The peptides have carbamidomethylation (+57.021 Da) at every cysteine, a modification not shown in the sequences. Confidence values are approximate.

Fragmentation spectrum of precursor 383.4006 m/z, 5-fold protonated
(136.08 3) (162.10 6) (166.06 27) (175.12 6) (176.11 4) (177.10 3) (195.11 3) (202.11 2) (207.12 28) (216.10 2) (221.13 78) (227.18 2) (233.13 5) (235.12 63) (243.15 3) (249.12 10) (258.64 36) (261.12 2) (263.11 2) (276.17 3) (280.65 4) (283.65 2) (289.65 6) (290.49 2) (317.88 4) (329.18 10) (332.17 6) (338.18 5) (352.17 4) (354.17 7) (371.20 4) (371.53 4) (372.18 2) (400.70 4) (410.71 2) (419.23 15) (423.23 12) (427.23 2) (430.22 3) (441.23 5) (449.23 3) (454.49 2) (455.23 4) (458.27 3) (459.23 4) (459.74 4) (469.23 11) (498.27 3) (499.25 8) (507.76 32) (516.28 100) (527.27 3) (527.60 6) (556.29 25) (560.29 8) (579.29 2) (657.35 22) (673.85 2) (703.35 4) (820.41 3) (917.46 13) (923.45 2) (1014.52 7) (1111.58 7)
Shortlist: {"VPHPHPHPPPYPHFTR": "secure"}
PTMs: none
Mass error: +1.1 ppm
Matched intensity: 31%
Bonds covered: 11 of 15
Precursor neutral mass: 1911.967 Da
Order not shown by the fragments: V1-H3, P4-H5, P6-H7
Matched peaks:
- 507.76: y8++
- 556.29: y9++
- 657.35: y5
- 917.46: y7
- 423.23: y3
- 469.23: int. PHPH
- 329.18: y5++
- 560.29: y4
- 499.25: y8-NH3++
- 1014.52: y8
- 1111.58: y9
- 175.12: y1
- 441.23: b8-H2O++
- 455.23: int. PPPY
- 459.23: y7++
- 280.65: y4++
- 371.53: y9+++ M+1
- 371.20: y9+++
- 136.08: immonium Y
- 820.41: y6
- 449.23: y11+++
- 527.27: y13+++
- 276.17: y2
- 372.18: int. HPH
- 410.71: y6++

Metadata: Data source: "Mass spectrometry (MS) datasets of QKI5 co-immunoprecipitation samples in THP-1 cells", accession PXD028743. The sample was obtained from Homo sapiens. Recorded for this sample: strain: THP-1; material: nuclear lysate; treatment: anti-QKI5 immunoprecipitation. The enzyme used for digestion was trypsin. The instrument was Q Exactive, and the fragmentation method was HCD.